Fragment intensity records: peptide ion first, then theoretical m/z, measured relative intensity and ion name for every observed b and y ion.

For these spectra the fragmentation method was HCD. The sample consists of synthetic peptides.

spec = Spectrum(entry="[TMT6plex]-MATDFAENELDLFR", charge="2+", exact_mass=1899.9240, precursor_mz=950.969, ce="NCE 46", peakList=[(175.119,759,"y1"),(322.187,150,"y2"),(361.211,490,"b1"),(432.248,270,"b2"),(435.271,699,"y3"),(533.295,140,"b3"),(648.322,999,"b4"),(663.382,100,"y5"),(792.425,30,"y6"),(795.391,340,"b5"),(866.428,190,"b6"),(906.468,50,"y7"),(995.471,110,"b7"),(1035.510,10,"y8"),(1106.548,20,"y9"),(1109.513,50,"b8"),(1238.556,10,"b9"),(1253.616,60,"y10")])

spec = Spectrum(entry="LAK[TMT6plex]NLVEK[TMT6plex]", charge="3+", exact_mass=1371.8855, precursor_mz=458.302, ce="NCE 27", peakList=[(185.128,60,"b2"),(271.697,30,"b3++"),(302.697,20,"y3++"),(328.718,180,"b4++"),(359.239,20,"y4++"),(376.276,260,"y1"),(385.260,220,"b5++"),(434.795,60,"b6++"),(505.318,999,"y2"),(542.386,190,"b3"),(594.889,140,"y6++"),(604.387,809,"y3"),(630.408,40,"y7++"),(656.429,150,"b4"),(717.471,40,"y4"),(769.513,40,"b5"),(831.514,20,"y5")])

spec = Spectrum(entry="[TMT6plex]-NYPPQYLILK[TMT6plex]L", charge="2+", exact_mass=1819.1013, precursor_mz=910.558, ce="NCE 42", peakList=[(344.213,999,"b1"),(489.360,260,"y2"),(507.276,529,"b2"),(602.444,260,"y3"),(604.329,60,"b3"),(657.423,30,"y9++"),(715.528,180,"y4"),(828.612,80,"y5"),(829.441,80,"b5"),(991.675,60,"y6"),(992.504,60,"b6"),(1105.588,50,"b7"),(1119.734,20,"y7"),(1216.787,60,"y8"),(1218.672,10,"b8"),(1313.839,60,"y9"),(1331.756,10,"b9")])

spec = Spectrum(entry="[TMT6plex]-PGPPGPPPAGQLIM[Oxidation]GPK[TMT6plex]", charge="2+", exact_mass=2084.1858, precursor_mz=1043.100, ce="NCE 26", peakList=[(384.244,500,"b2"),(530.350,999,"y3"),(635.371,999,"b5"),(851.482,999,"y15++")])

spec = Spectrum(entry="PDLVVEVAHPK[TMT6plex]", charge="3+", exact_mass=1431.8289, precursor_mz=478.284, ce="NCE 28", peakList=[(213.087,490,"b2"),(237.168,50,"y2++"),(305.697,160,"y3++"),(326.171,290,"b3"),(341.216,40,"y4++"),(376.276,180,"y1"),(390.750,110,"y5++"),(425.239,110,"b4"),(455.271,170,"y6++"),(473.328,999,"y2"),(480.761,30,"b9++"),(504.806,569,"y7++"),(524.308,30,"b5"),(554.340,370,"y8++"),(610.387,130,"y3"),(610.882,430,"y9++"),(653.350,40,"b6"),(668.395,460,"y10++"),(681.424,100,"y4"),(752.419,20,"b7"),(780.493,30,"y5"),(823.456,40,"b8"),(909.536,40,"y6"),(1008.604,30,"y7")])

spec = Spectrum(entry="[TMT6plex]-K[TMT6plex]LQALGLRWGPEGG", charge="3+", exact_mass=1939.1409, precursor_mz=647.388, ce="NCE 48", peakList=[(133.061,110,"y2"),(262.103,40,"y3"),(294.218,509,"b1++"),(350.760,320,"b2++"),(359.156,450,"y4"),(414.789,999,"b3++"),(416.178,180,"y5"),(450.308,569,"b4++"),(506.850,320,"b5++"),(535.360,769,"b6++"),(587.428,280,"b1"),(591.902,110,"b7++"),(602.257,70,"y6"),(700.512,90,"b2"),(758.358,60,"y7"),(828.571,130,"b3"),(871.442,40,"y8"),(899.608,70,"b4"),(928.464,150,"y9"),(1012.692,30,"b5"),(1041.548,80,"y10"),(1069.713,50,"b6"),(1112.585,120,"y11"),(1182.797,30,"b7"),(1240.643,70,"y12"),(1353.727,70,"y13")])

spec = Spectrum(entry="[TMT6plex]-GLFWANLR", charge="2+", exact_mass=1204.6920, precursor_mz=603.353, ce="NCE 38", peakList=[(175.119,999,"y1"),(287.192,320,"b1"),(288.203,150,"y2"),(400.276,440,"b2"),(402.246,90,"y3"),(473.283,120,"y4"),(547.344,919,"b3"),(659.362,200,"y5"),(733.423,529,"b4"),(804.461,609,"b5"),(806.431,230,"y6"),(918.503,629,"b6"),(919.515,350,"y7")])